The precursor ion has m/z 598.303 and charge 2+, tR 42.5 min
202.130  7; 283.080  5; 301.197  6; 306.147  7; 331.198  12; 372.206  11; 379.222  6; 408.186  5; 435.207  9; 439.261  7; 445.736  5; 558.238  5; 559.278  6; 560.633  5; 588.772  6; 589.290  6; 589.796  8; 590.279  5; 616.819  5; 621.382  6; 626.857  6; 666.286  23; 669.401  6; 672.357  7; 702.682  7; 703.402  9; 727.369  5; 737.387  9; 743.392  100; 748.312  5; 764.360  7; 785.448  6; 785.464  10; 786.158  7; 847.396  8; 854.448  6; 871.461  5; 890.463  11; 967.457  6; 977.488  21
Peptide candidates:
#1 AFSFPSEVPSK - 90%
Mods: none; Calculated mass: 1194.5921 Da; Matched intensity: 50%; Neutral mass: 1194.591 Da; Order taken from the database: A1-F2, P5-V8, P9-K11
Peak annotations:
| m/z | ion |
|---|---|
| 331.198 | y3+ |
| 743.392 | y7+ |
| 372.206 | y7++ |
| 890.463 | y8+ |
| 445.736 | y8++ |
| 977.488 | y9+ |
| 306.147 | b3+ |
| 435.207 | b4-H2O+ |
| 847.396 | b8-H2O+ |
| 589.290 | p-H2O++ |
| 589.796 | p-NH3++ |

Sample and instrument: The sample was taken from Bos taurus. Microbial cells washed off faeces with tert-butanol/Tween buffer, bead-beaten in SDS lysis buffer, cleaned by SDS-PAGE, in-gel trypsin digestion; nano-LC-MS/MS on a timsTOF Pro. Sample conditions: material: feces; setting: rewilded free-ranging herd, forest and coastal foraging; extract: microbial cell protein, in-gel tryptic digest. The digesting enzyme was trypsin. The instrument used was timsTOF Pro.